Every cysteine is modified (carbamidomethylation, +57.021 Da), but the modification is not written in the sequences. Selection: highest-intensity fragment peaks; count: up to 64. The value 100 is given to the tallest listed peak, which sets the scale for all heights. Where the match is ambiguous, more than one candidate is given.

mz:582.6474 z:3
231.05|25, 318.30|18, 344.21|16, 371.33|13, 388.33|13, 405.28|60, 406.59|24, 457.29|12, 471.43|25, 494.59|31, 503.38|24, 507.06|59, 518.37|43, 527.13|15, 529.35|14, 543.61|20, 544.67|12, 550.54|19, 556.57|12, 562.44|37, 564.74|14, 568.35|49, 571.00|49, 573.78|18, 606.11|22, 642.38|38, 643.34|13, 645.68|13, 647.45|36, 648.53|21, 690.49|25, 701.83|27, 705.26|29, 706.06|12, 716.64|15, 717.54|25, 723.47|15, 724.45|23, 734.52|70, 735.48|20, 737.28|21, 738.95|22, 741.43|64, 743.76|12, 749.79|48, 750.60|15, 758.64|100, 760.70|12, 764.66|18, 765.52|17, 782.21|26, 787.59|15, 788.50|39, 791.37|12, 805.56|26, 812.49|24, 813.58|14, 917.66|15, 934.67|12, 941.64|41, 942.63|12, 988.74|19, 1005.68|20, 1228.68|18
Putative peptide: TELINAVAEASELSK(+43.01)K
Chance of being right: 90%
Modified residues: carbamylation on K15; Chemical formula: C74H128N20O28; Calculated monoisotopic mass: 1744.9207 Da; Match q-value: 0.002; Taxon: Bacillus subtilis; Neutral mass: 1744.920 Da; Order taken from the database: T1-E2, N5-A6, K15-K16
Matched peaks: y14^2+ at 758.64, y6 at 734.52, b7 at 741.43, y3 at 405.28, b10^2+ at 507.06, y4 at 518.37, b9 at 941.64, y7-NH3 at 788.50, b6 at 642.38, y5 at 647.45, y13^2+ at 701.83, y7 at 805.56, b9^2+ at 471.43, b2 at 231.05, b8 at 812.49, y9^2+ at 503.38, b7-NH3 at 724.45, y6 13C at 735.48, y9 at 1005.68, b11^2+ at 550.54, y2 at 318.30, b12 at 1228.68, b3 at 344.21, b7-H2O at 723.47, b8 13C at 813.58, b6 13C at 643.34, y12^2+ at 645.68, b9 13C at 942.63, b4 at 457.29

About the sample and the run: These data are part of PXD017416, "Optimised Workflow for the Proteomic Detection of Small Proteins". Sample organism: Bacillus subtilis subsp. subtilis str. 168. Conditions of this sample: strain: 168 trp+; material: cells; extract: Lys-C digest; method: LTQ Orbitrap Elite, CID. Tandem mass spectra were obtained by CID. MS2 resolution: low (0.5 m/z tolerance).